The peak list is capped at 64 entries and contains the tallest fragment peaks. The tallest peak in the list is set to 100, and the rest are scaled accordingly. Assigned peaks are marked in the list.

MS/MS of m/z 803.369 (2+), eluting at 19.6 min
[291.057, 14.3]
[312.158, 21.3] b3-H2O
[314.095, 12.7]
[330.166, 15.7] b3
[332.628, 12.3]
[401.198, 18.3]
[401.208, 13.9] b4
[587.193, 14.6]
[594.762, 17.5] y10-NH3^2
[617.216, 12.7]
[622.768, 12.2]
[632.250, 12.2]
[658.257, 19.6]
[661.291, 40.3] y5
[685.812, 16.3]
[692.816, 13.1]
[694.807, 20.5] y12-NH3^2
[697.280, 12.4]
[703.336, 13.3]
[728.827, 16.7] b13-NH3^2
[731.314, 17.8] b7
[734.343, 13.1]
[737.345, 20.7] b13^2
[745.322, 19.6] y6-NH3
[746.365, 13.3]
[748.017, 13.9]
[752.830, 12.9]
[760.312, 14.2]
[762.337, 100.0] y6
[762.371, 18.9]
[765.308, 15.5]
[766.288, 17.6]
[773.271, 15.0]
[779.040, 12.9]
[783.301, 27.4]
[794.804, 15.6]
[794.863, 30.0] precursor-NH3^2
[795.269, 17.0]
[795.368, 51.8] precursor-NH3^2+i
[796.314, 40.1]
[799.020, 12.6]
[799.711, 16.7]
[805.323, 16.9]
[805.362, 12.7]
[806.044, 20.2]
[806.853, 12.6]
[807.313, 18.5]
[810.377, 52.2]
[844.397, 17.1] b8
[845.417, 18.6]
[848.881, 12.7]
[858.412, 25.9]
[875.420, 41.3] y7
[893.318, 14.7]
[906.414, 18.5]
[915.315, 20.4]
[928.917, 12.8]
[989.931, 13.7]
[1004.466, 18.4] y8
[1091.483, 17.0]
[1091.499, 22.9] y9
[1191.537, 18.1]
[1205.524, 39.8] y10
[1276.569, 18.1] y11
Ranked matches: {"VTEANSELTNEERN": "high, 99%"}
Modifications: none
Chemical formula: C63H104N20O29
Theoretical neutral mass: 1604.7278 Da
Intensity explained: 42%
Bond coverage: 8 of 13
Measured neutral mass: 1604.723 Da
Cleavage: one end was not made by the enzyme

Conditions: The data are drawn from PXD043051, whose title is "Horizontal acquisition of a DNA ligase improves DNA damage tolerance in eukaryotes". Sample species: Adineta vaga. Experimental condition: material: whole animal soluble protein extract. enzyme=trypsin. Instrument = timsTOF Pro.